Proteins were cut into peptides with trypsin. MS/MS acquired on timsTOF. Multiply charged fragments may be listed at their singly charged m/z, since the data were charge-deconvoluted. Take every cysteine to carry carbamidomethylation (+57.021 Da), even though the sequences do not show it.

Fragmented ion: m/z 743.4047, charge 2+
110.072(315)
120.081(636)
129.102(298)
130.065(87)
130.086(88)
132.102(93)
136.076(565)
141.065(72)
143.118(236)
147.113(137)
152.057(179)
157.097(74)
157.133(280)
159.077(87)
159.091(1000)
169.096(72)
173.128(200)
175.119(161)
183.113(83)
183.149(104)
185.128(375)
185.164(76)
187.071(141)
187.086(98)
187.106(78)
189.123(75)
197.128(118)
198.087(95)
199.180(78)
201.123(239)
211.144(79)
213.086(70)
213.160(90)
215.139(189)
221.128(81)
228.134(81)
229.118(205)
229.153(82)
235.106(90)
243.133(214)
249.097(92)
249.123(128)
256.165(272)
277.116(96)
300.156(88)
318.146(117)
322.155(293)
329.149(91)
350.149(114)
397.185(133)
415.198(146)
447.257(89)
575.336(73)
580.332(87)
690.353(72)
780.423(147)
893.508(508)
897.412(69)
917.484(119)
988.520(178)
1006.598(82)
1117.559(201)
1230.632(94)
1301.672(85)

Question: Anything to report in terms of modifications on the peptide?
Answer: No, nothing to report.

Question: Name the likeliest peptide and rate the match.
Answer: ALALEANLDLTWR
P(correct): 99%

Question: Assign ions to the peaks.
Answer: a2 (157.133), imm(W) (159.091), y1 (175.119), b2 (185.128), b3 (256.165), y4 (575.336), y5 (690.353), y7 (917.484), y8 (988.520), y9 (1117.559), y10 (1230.632), y11 (1301.672)

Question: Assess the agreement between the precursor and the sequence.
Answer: The mass error is -2.6 ppm, as the calculated m/z is 743.4066.

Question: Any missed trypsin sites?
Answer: None.